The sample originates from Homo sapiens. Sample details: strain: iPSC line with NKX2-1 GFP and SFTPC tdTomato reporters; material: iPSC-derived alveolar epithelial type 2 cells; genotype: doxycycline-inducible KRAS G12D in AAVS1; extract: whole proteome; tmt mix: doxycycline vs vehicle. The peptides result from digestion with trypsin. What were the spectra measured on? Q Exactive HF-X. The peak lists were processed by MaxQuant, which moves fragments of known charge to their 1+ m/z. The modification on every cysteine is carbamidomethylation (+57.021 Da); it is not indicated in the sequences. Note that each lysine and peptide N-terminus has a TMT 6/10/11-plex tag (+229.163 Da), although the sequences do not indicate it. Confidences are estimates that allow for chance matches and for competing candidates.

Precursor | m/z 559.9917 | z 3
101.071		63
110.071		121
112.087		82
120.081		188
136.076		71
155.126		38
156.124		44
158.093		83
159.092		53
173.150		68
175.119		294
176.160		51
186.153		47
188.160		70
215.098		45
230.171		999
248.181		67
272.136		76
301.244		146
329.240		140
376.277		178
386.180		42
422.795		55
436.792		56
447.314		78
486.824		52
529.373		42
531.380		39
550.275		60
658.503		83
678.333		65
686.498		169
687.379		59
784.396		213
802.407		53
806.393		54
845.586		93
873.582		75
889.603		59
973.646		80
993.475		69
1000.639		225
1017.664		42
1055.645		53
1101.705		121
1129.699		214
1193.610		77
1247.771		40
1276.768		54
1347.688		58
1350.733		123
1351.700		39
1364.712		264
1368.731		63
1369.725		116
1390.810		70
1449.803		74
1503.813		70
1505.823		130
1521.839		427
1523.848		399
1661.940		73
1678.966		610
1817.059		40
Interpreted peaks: y1 +R at 175.119, y4 +FNN at 550.275, y5 +Q at 678.333, y6 +Q at 806.393, b1 +V at 329.240, b2 +K at 686.498, b3^2+ +W at 436.792, b4 +Q at 1000.639, y1-17 at 158.093, y2-17 at 272.136, y3-17 at 386.180, a1 at 301.244, a2 at 658.503, Q immonium at 101.071, R-17 immonium at 112.087, F immonium at 120.081, W immonium at 159.092, cleaved tag at 230.171
Candidates, best first: {"VKWQQFNNR": "almost certain, 99%"}
Modifications: only the fixed ones | Mass error: +1.0 ppm | Explained intensity: 37% | Cleavages seen: 6 of 8 | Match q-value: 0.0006 | From protein: Survival of motor neuron-related-splicing factor 30 (SMNDC1, O75940) | Position in protein: 176-184 | Organism: Homo sapiens | Residues whose order the peaks leave open: F6-N8